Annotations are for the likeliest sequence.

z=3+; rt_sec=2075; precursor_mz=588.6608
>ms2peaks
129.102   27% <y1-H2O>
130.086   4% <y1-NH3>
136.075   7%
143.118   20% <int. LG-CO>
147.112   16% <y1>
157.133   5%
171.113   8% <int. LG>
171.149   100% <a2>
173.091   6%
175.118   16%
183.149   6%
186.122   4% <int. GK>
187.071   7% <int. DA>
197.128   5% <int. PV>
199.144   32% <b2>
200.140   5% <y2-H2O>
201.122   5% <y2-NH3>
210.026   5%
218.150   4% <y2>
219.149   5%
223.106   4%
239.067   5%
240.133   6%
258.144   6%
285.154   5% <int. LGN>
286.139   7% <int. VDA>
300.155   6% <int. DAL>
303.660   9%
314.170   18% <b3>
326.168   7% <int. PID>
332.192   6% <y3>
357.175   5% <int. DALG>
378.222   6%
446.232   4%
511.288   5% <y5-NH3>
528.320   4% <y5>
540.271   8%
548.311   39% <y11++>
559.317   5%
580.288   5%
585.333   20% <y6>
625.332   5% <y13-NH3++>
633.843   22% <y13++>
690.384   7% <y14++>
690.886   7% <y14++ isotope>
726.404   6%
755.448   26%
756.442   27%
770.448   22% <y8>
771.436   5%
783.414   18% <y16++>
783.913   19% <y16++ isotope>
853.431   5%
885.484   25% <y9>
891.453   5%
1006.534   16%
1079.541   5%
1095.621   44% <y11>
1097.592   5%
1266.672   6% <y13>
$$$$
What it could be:
1. VVDALGNPIDGKGPVNAK | 0.99
PTMs: none | Formula: C77H130N22O25 | Theoretical neutral mass: 1762.9577 Da | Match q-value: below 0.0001 | Precursor neutral mass: 1762.961 Da | Residues whose order the peaks leave open: G6-N7, P8-I9, G11-K12, P14-V15

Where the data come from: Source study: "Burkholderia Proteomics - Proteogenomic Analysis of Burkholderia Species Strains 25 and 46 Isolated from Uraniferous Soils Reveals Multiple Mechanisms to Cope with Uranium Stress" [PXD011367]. The sample under study is from Burkholderia sp. H5.7(2011). Recorded for this sample: strain: SRS-46; genome: SAMN08567954; material: cells; treatment: untreated (no uranium); dose: 0 µM uranium; time: 1 day; medium: 4 M medium with 0.04% yeast extract. Proteins were digested with trypsin. MS instrument: Q Exactive.